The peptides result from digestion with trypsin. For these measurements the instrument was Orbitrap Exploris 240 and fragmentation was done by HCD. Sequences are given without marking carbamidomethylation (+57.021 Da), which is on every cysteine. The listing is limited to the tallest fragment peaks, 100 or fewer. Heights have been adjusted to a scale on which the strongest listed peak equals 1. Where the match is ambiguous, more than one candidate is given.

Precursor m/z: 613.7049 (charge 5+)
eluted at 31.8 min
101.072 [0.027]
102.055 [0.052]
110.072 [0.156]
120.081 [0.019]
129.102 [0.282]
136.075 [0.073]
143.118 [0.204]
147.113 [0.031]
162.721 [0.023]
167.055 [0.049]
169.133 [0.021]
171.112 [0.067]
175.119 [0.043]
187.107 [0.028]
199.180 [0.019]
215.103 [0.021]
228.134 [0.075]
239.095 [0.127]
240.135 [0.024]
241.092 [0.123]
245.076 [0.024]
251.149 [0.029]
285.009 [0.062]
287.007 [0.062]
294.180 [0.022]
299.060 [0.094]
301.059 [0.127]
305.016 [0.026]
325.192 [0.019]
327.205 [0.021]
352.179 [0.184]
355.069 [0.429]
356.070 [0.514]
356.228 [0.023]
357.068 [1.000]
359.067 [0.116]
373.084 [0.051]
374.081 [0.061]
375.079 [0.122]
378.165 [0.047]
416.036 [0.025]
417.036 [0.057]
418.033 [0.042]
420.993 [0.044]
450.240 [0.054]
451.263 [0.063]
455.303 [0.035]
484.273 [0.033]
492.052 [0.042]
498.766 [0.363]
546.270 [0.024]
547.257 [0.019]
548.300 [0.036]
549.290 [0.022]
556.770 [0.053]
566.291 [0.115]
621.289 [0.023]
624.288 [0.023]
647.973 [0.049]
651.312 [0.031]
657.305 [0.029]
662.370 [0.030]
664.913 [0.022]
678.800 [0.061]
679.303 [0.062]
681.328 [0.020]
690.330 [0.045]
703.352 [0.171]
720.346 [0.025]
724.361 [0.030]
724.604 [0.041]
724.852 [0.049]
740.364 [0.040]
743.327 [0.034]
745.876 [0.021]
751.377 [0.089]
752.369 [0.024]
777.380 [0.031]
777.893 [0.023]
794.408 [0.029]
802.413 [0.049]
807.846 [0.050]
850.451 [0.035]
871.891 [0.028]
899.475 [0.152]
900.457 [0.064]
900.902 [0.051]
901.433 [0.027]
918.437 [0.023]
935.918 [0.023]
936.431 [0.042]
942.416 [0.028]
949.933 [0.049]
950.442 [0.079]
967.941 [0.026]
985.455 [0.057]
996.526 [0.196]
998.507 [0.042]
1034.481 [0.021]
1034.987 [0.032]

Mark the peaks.
y1 +R: 175.119
y3 +IY: 451.263
y4 +D: 566.291
y5 +H: 703.352
y5^2: 352.179
y6 +V: 802.413
y7 +P: 899.475
y7^2: 450.240
y8 +P: 996.526
y8^2: 498.766
y9^2 +V: 548.300
y13^3: 484.273
b2 +AV: 171.112
b4 +KR: 455.303
b10^2: 556.770
b11^2 +E: 621.289
b12^2 +D: 678.800
b13^2 +E: 743.327
b14^2 +E: 807.846
b15^2 +K: 871.891
b17^2 +GA: 935.918
b17^3: 624.288
b18^2 +V: 985.455
b18^3: 657.305
b19^2 +V: 1034.987
b19^3: 690.330
b6-NH3^2: 325.192
a2: 143.118
int GAV: 228.134
int VPP: 294.180
int KGAV: 356.228
int PPVHD: 546.270
imm E: 102.055
imm H: 110.072
imm Y: 136.075
b12^2 isotope: 679.303

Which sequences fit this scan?
1. AVKRPNEDSDEDEEKGAVVPPVHDIYR (prob. 0.99)

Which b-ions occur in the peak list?
b2, b4, b10, b11, b12, b13, b14, b15, b17, b18 and b19.

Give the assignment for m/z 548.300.
m/z: 548.300 | Ion: y9^2 | Description: the last 9 residues (VPPVHDIYR), charge 2+

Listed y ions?
y1, y3, y4, y5, y6, y7, y8, y9 and y13.